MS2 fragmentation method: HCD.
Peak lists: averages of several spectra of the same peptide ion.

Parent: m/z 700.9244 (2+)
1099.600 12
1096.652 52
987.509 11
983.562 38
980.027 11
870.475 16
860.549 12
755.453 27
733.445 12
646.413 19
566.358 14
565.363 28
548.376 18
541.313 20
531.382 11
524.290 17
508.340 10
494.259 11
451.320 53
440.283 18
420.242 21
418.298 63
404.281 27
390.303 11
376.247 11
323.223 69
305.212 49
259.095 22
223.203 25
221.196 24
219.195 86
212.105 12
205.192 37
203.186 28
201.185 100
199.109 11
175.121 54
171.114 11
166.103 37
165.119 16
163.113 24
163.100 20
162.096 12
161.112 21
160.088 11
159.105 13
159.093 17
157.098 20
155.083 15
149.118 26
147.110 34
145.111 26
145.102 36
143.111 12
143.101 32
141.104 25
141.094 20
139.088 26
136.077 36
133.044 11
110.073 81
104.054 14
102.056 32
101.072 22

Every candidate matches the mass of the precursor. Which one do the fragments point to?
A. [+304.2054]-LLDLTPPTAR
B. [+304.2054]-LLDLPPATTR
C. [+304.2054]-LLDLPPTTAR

A

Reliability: 0.99
Fragment ions: y(1)+ (175.121), whole tag (305.212), a(1)+ (390.303), b(1)+ (418.298), y(5)-NH3+ (524.290), b(2)+ (531.382), y(5)+ (541.313), b(3)+ (646.413), y(7)+ (755.453), b(5)+ (860.549), y(8)+ (870.475), y(9)+ (983.562)